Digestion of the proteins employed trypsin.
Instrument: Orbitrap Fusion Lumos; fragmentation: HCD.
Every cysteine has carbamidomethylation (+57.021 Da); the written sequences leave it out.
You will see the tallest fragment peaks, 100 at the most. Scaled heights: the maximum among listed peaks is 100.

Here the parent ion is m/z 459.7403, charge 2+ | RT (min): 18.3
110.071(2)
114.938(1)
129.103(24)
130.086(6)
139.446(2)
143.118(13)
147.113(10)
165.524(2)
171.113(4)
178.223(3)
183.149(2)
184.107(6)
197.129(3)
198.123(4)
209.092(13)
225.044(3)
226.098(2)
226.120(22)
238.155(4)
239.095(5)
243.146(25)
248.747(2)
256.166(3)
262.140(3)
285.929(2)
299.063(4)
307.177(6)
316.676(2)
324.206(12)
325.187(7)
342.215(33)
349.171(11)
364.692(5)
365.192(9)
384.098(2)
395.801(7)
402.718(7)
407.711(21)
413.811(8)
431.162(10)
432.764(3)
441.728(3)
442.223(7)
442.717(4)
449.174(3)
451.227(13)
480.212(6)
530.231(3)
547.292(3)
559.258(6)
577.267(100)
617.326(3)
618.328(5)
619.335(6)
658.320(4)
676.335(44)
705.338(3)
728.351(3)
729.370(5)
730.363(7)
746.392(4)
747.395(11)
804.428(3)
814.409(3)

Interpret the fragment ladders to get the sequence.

From precursor m/z 459.7403 and charge 2+, the neutral mass comes to 917.466 Da.

Beginning at water plus a proton (19.018), read the y ions from the C-terminus:
y1 147.113: +128.095 = K
y2 262.140: +115.027 = D
y3 349.171: +87.031 = S
y4 480.212: +131.041 = M
y5 577.267: +97.055 = P
y6 676.335: +99.068 = V
y7 804.428: +128.093 = K
Delta (MH+ - last y): 114.05 = N

From the N-terminus, the b series, with one proton (1.007) as its origin:
b2 243.146: +242.139 = a gap that may be E + L/I, or K + N (this step gives no order)
b3 342.215: +99.069 = V

The sequence assigned to this spectrum is NKVPMSDK, and its computed mass is 917.464 Da.

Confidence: very high
Assignments: 577.267 (y5), 676.335 (y6), 342.215 (b3), 243.146 (b2), 129.103 (y1-18), 226.120 (b2-17), 451.227 (prec-17(2+)), 324.206 (b3-18), 349.171 (y3), 431.162 (internal-PMSD), 147.113 (y1), 325.187 (b3-17), 402.718 (y7(2+)), 559.258 (y5-18), 480.212 (y4), 130.086 (y1-17), 658.320 (y6-18), 804.428 (y7), 262.140 (y2), 197.129 (internal-VP)